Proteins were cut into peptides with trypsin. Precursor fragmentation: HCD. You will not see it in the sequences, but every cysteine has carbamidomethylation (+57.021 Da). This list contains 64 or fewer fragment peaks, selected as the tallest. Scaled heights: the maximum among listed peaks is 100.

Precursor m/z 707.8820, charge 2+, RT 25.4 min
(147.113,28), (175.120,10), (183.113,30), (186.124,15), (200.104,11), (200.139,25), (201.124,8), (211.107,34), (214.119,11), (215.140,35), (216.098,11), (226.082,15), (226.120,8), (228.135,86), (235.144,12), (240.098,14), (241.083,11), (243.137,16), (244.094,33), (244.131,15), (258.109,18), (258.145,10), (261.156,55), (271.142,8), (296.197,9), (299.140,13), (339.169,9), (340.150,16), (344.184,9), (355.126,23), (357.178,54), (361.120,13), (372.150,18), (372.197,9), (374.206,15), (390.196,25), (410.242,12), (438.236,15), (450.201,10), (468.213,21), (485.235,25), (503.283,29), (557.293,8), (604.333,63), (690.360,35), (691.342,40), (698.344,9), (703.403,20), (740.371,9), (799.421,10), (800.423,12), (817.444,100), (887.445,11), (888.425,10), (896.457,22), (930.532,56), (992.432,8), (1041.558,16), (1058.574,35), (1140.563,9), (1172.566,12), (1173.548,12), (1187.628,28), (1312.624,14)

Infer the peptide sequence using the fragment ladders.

Precursor m/z 707.8820, charge 2+, neutral mass 1413.749 Da.

y-ion series, C-terminus onward, starting at 19.018 (water plus a proton):
y1 147.113: +128.095 = K
y2 261.156: +114.043 = N
y3 390.196: +129.040 = E
y4 503.283: +113.087 = L/I
y5 604.333: +101.050 = T
y6 703.403: +99.070 = V
y7 817.444: +114.041 = N
y8 930.532: +113.088 = L/I
y9 1058.574: +128.042 = Q
y10 1187.628: +129.054 = E
Difference between MH+ and the last y ion: 227.13 = a gap consistent with A + R, or L/I + N, or Q + V

Series: b; read from: N-terminus; start: a proton (1.007):
b2 228.135: +227.128 = a gap consistent with A + R, or L/I + N, or Q + V
b3 357.178: +129.043 = E
b4 485.235: +128.057 = Q

Combined: [227.128]EQLNVTLENK. These steps give only the mass of each gap. Mass does not tell L from I, so L stands for either.

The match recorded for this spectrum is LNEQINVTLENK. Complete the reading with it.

LN weighs 227.127, for the gap of 227.128.
Calculated mass 1413.746 Da; observed 1413.749 Da.

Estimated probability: 99%
Peaks accounted for: y_1 at 147.11 | int VT-H2O at 183.11 | int NV-CO at 186.12 | a_2 at 200.14 | int VT at 201.12 | b_2-NH3 at 211.11 | int NV at 214.12 | int TL at 215.14 | int NE-CO at 216.10 | int NE-H2O at 226.08 | b_2 at 228.14 | int EQ-H2O at 240.10 | int NE at 244.09 | y_2-NH3 at 244.13 | int EQ at 258.11 | y_2 at 261.16 | b_3-H2O at 339.17 | b_3-NH3 at 340.15 | int TLE at 344.18 | b_3 at 357.18 | int NEQ at 372.15 | y_3 at 390.20 | b_4-NH3 at 468.21 | b_4 at 485.24 | y_4 at 503.28 | y_5 at 604.33 | y_6 at 703.40 | y_7-NH3 at 800.42 | y_7 at 817.44 | y_8 at 930.53 | y_9-NH3 at 1041.56 | y_9 at 1058.57 | y_10 at 1187.63